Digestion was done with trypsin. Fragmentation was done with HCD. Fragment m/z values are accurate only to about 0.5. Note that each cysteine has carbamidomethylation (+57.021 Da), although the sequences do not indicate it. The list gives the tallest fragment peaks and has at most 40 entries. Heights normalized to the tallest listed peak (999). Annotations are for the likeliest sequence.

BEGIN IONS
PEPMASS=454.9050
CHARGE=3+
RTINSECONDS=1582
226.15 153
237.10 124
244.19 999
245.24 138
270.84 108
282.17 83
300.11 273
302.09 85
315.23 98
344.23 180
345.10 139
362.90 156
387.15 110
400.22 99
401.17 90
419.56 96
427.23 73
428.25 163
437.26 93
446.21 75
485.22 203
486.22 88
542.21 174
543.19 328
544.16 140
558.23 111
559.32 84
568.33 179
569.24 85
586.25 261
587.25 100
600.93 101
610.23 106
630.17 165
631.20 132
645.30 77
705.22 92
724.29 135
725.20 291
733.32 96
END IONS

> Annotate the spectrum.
[(244.19, "y2"), (400.22, "a4"), (428.25, "b4"), (446.21, "y4"), (485.22, "b5"), (486.22, "b5 iso1"), (543.19, "y5"), (544.16, "y5 iso1"), (586.25, "b6"), (587.25, "b6 iso1"), (630.17, "y6"), (733.32, "b7")]

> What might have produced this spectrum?
RTGIGTFSPSDPK, probability 99%

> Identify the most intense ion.
At m/z 244.19: y2, corresponding to the last 2 residues (PK), charge 1+.